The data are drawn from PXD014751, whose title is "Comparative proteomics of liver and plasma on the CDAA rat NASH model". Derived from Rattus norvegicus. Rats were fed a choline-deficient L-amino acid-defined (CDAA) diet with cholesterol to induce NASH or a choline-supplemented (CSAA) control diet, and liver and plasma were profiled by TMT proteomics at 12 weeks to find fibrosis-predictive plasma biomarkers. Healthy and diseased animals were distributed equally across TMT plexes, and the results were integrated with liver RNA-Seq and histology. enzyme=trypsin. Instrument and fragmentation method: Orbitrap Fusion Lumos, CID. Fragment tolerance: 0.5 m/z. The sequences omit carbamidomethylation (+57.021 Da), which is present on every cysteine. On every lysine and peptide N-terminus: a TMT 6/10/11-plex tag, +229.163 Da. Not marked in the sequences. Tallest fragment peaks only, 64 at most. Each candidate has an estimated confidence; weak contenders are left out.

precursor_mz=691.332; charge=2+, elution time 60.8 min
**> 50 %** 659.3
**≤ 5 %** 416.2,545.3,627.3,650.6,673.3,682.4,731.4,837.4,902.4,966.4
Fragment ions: y8 = 837.4; y9 +E = 966.4; b2 +AD = 416.2; b3 +E = 545.3; b5 +SV = 731.4; precursor-H2O^2+ = 682.4
Candidate: ADESVGTM[+15.9949]GNR (fairly confident)
PTMs: oxidation on M8 | Monoisotopic mass: 1380.6506 Da | Bonds covered: 3 of 10 | Source protein: Fructose-bisphosphate aldolase B (Aldob, P00884) | Species: Rattus norvegicus | Measured neutral mass: 1380.649 Da | Specificity: one end was not made by the enzyme